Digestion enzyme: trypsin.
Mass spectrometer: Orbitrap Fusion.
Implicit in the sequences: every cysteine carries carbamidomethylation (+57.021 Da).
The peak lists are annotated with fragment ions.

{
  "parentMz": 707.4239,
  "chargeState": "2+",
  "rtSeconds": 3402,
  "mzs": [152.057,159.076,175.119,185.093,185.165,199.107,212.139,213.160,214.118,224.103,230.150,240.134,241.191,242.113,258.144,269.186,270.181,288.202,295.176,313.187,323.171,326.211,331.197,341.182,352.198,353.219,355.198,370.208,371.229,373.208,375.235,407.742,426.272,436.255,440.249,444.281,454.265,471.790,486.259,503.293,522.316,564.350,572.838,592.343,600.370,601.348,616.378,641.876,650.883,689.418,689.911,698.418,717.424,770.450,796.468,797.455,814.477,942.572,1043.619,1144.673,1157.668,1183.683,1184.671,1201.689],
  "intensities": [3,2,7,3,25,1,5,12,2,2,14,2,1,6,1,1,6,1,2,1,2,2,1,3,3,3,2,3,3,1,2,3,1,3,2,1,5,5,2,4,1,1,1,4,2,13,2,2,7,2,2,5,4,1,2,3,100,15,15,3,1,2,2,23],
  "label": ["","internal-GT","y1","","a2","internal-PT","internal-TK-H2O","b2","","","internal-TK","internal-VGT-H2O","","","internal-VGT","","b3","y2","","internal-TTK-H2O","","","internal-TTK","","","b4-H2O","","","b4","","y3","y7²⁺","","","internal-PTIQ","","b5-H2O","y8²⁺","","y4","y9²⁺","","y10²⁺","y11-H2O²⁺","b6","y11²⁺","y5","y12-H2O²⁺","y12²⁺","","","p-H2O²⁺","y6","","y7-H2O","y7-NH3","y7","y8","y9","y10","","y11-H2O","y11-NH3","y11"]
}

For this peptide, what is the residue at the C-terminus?
Arginine, i.e. R.

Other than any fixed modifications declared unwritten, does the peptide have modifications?
No.

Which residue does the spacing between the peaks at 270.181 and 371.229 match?
Measured gap 101.048 versus residue mass 101.048: a match to threonine (T).

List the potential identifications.
* LVGTTKPTIQSIR (high, 99%)

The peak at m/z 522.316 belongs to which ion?
You are looking at y9²⁺ at m/z 522.316, which corresponds to the last 9 residues (TKPTIQSIR), charge 2+.

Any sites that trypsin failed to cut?
No, none.